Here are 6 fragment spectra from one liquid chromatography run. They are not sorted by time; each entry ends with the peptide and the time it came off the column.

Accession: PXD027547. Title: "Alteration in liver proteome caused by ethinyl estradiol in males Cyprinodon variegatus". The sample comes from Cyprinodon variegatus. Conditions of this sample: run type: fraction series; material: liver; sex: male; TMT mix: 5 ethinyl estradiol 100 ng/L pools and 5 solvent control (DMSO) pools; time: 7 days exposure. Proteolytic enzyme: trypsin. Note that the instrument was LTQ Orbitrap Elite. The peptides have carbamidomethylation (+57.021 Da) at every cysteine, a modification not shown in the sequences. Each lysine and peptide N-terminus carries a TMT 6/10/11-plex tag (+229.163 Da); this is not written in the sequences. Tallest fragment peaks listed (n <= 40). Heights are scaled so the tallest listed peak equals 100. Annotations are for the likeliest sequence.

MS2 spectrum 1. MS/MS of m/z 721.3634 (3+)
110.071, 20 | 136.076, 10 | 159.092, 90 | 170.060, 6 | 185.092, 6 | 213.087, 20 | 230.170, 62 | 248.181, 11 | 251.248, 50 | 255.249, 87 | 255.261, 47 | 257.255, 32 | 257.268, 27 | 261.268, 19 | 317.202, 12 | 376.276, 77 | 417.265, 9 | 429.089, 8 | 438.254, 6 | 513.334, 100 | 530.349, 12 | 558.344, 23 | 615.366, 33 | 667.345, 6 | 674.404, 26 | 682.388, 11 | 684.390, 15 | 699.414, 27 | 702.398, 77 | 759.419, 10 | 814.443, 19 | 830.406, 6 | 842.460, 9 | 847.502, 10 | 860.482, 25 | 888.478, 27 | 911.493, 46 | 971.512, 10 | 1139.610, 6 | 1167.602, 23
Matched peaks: 110.071 imm(H) | 159.092 imm(W) | 185.092 internal-PD-CO | 213.087 internal-PD | 230.170 whole tag | 317.202 b1 | 376.276 y1 | 417.265 a2 | 513.334 y2 | 530.349 a3 | 558.344 b3 | 615.366 b4 | 674.404 a5 | 682.388 y3-NH3 | 684.390 b5-H2O | 699.414 y3 | 702.398 b5 | 814.443 y4 | 860.482 a6 | 888.478 b6 | 911.493 y5 | 971.512 b7-CH4SO
Potential peptides:
1. SQLGSWM[Oxidation]SEPDWHK | 99%
Recorded at 107.0 min

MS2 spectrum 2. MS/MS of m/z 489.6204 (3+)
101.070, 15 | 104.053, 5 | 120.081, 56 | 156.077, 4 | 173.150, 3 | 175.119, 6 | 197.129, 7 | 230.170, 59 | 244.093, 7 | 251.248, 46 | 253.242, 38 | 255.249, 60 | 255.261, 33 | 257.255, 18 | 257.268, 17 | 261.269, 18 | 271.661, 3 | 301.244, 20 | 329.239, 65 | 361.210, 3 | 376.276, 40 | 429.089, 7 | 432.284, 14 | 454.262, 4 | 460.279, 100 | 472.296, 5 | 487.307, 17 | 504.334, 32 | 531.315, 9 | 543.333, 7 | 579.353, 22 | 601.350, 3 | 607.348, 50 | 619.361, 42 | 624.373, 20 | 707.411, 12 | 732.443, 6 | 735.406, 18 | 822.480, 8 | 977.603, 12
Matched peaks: 101.070 imm(Q) | 104.053 imm(M) | 120.081 imm(F) | 230.170 whole tag | 244.093 internal-DQ | 301.244 a1 | 329.239 b1 | 376.276 y1 | 432.284 a2 | 460.279 b2 | 487.307 y2-NH3 | 504.334 y2 | 579.353 a3 | 601.350 y3-H2O | 607.348 b3 | 619.361 y3 | 707.411 a4 | 732.443 y4 | 735.406 b4
Potential peptides:
1. VMFQIDQK | 99%
Recorded at 120.2 min

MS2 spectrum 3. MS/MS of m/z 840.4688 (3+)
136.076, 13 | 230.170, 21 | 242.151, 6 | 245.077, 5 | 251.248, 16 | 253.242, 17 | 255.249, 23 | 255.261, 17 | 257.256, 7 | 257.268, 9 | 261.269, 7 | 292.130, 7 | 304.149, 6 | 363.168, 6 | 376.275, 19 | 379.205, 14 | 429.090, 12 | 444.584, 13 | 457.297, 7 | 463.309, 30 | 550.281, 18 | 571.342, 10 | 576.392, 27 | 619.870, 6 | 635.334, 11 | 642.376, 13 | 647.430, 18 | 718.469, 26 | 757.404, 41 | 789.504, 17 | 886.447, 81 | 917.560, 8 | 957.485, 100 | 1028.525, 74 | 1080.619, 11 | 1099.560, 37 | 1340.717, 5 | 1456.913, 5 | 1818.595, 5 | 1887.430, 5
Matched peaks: 136.076 imm(Y) | 230.170 whole tag | 242.151 internal-ALG | 245.077 internal-DE | 292.130 internal-YQ | 363.168 internal-YQA | 376.275 y1 | 457.297 b2 | 463.309 y2 | 571.342 b3 | 576.392 y3 | 642.376 b4 | 647.430 y4 | 718.469 y5 | 757.404 b5 | 789.504 y6 | 886.447 b6 | 917.560 y7 | 957.485 b7 | 1028.525 b8 | 1080.619 y8 | 1099.560 b9
Potential peptides:
1. NINADEAAALGAVYQAAALSK | 99%
Recorded at 175.4 min

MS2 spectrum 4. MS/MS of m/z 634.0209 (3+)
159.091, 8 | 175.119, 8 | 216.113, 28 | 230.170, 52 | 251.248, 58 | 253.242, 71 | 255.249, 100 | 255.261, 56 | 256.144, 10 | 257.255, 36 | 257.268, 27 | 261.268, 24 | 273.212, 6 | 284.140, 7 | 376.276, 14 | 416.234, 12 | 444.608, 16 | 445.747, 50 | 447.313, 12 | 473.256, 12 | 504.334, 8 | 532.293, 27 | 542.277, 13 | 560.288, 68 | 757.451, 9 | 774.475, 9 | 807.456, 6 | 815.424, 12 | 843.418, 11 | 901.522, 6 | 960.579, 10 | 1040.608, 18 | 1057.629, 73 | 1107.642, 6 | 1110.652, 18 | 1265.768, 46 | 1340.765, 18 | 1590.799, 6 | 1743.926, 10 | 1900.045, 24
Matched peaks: 159.091 imm(W) | 175.119 y1 | 230.170 whole tag | 273.212 a1 | 416.234 b2 | 473.256 b3 | 532.293 a4 | 542.277 b4-H2O | 560.288 b4 | 757.451 y5-NH3 | 774.475 y5 | 815.424 a6 | 843.418 b6 | 960.579 y7 | 1040.608 y8-NH3 | 1057.629 y8 | 1340.765 y10 | 1900.045 parent
Potential peptides:
1. ADGSPWPSVGANKR | 99%
Recorded at 84.9 min

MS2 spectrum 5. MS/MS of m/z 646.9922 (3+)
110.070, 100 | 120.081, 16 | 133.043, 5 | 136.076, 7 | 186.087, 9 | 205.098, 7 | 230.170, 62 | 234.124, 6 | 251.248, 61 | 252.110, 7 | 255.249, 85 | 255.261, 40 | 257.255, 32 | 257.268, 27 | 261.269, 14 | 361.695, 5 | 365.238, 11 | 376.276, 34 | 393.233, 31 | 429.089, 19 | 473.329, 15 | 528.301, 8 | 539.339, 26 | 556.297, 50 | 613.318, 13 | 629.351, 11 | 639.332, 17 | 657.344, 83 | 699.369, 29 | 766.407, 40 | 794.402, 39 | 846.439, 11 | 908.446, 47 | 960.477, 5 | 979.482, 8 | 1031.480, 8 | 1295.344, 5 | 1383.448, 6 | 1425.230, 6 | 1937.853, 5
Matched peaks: 110.070 imm(H) | 120.081 imm(F) | 133.043 imm(C(cam)) | 136.076 imm(Y) | 186.087 internal-NA | 230.170 whole tag | 252.110 internal-HN | 365.238 a1 | 376.276 y1 | 393.233 b1 | 528.301 a2 | 539.339 y2 | 556.297 b2 | 629.351 a3 | 639.332 b3-H2O | 657.344 b3 | 699.369 y3 | 766.407 a4 | 794.402 b4 | 846.439 y4 | 908.446 b5 | 960.477 y5 | 979.482 b6
Potential peptides:
1. YYTHNANFCYK | 99%
Recorded at 82.7 min

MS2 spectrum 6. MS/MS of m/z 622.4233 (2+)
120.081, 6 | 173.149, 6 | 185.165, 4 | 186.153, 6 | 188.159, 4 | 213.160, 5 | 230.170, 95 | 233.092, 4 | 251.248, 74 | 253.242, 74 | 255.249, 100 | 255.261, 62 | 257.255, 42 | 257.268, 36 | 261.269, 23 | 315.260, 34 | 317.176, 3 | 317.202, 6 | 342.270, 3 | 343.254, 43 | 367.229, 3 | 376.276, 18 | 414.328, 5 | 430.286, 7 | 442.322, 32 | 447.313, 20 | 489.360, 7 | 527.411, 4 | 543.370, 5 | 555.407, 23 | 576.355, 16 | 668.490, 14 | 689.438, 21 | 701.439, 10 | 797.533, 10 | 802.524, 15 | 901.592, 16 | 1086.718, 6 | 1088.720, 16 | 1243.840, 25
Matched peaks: 230.170 whole tag | 315.260 a1 | 343.254 b1 | 376.276 y1 | 414.328 a2 | 430.286 y2-NH3 | 442.322 b2 | 447.313 y2 | 527.411 a3 | 555.407 b3 | 576.355 y3 | 668.490 b4 | 689.438 y4 | 797.533 b5 | 802.524 y5 | 901.592 y6 | 1243.840 parent
Potential peptides:
1. IVILEAK | 99%
Recorded at 122.1 min